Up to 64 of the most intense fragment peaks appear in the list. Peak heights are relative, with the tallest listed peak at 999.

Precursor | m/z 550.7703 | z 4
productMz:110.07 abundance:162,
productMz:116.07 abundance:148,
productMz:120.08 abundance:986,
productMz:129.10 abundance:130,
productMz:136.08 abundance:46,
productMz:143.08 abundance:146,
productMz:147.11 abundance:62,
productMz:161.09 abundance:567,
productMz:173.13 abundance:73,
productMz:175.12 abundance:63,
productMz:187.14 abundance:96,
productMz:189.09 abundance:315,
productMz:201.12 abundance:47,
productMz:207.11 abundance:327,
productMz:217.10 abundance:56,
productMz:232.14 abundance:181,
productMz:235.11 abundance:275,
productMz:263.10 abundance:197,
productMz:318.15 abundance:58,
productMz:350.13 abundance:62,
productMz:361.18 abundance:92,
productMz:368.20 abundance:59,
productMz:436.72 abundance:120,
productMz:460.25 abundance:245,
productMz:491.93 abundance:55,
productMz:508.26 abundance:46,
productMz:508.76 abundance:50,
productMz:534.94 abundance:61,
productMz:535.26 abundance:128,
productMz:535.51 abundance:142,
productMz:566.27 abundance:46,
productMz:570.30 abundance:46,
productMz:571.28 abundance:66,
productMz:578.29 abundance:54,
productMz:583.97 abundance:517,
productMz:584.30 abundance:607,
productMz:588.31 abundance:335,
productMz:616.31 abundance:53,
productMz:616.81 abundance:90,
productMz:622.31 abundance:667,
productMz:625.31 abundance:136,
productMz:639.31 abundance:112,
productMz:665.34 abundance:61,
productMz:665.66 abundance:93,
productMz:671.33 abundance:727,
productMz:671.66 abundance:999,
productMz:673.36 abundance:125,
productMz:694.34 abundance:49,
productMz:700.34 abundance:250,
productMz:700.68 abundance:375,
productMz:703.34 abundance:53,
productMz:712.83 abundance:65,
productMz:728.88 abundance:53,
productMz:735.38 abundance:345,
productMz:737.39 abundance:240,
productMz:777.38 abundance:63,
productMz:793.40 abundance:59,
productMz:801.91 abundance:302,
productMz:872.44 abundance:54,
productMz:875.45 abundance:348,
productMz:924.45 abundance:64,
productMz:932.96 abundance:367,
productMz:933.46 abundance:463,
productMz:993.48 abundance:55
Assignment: TSFDFEQLRGFHFQVEGR
How sure: 99%
Chemical formula: C100H142N28O29 | Calculated monoisotopic mass: 2199.0498 Da | Mass error: +1.1 ppm | Explained intensity: 85% | Bond coverage: 15 of 17 | Neutral mass: 2199.052 Da
Explained peaks:
mz,ion
175.12,y(1)
232.14,y(2)
361.18,y(3)
460.25,y(4)
588.31,y(5)
735.38,y(6)
368.20,y(6)(2+)
872.44,y(7)
436.72,y(7)(2+)
616.81,y(10)(2+)
673.36,y(11)(2+)
737.39,y(12)(2+)
491.93,y(12)(3+)
801.91,y(13)(2+)
534.94,y(13)(3+)
875.45,y(14)(2+)
583.97,y(14)(3+)
932.96,y(15)(2+)
622.31,y(15)(3+)
671.33,y(16)(3+)
700.34,y(17)(3+)
189.09,b(2)
570.30,y(5)-H2O
571.28,y(5)-NH3
728.88,y(12)-NH3(2+)
793.40,y(13)-NH3(2+)
924.45,y(15)-NH3(2+)
318.15,b(3)-H2O
161.09,a(2)
207.11,SF-CO internal
217.10,SF-H2O internal
235.11,SF internal
263.10,FD internal
350.13,SFD internal
110.07,Imm-H
120.08,Imm-F
584.30,y(14)(3+) 13C
671.66,y(16)(3+) 13C
700.68,y(17)(3+) 13C
933.46,y(15)(2+) 13C

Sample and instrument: Sample conditions: run type: standard. MS/MS fragmentation: HCD. Source: synthetic peptides.